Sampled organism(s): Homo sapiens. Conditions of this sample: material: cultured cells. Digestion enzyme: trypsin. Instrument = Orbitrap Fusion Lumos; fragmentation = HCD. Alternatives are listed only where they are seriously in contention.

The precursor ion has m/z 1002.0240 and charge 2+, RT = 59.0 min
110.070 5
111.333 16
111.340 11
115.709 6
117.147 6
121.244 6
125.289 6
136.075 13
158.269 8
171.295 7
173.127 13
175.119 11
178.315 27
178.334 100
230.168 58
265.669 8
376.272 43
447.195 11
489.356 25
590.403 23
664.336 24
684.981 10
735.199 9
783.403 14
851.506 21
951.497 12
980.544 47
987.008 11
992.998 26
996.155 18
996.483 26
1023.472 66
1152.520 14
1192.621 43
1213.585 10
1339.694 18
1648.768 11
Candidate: SIYGSRFPDENFTLK(tmt) - 0.99
Modifications: a TMT 6/10/11-plex tag on K15
Formula: C89[13C]4H140N21[15N]O27
Calculated monoisotopic mass: 2002.0363 Da
Error: -1.4 ppm
Matched intensity: 57%
Cleavages seen: 7 of 14
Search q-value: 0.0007
Organism: Homo sapiens
Neutral mass: 2002.033 Da
Residues the ladder does not order: S1-R6, P8-D9, N11-F12
Annotation:
1023.472  b(9)
230.168  tag ion
980.544  y(6)
1192.621  y(8)
376.272  y(1)
992.998  precursor-H2O^2
489.356  y(2)
664.336  b(6)
590.403  y(3)
851.506  y(5)
1339.694  y(9)
1152.520  b(10)
783.403  y(11)-NH3^2
173.127  a(2)
136.075  immonium Y